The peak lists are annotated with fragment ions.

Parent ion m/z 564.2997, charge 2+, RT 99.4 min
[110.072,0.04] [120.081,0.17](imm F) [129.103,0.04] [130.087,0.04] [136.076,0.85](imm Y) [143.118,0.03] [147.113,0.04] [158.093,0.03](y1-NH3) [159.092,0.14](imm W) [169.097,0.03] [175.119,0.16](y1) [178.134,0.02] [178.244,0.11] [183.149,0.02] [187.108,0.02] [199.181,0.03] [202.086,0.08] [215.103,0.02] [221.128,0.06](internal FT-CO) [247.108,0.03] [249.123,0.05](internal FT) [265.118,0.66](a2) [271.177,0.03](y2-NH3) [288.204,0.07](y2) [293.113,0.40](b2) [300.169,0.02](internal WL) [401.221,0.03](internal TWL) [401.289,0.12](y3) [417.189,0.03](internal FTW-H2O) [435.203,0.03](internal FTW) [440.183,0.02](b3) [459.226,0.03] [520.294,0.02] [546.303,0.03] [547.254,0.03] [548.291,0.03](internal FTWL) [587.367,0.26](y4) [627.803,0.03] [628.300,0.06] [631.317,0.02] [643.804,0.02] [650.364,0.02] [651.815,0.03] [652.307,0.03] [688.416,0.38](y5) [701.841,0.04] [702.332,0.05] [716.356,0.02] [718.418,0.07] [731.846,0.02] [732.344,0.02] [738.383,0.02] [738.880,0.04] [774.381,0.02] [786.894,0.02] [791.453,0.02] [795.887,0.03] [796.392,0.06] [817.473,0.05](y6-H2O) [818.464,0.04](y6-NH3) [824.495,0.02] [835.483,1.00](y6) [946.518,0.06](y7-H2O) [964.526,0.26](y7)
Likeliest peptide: YEFTWLIR
P(correct): 0.99
Theoretical neutral mass: 1126.5811 Da | Intensity explained: 78% | Order not shown by the fragments: none

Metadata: Organism(s): Moorella thermoacetica ATCC 39073. The sample: strain: ATCC 39073. The protease used was trypsin. MS instrument: Orbitrap Fusion Lumos | fragmentation: HCD.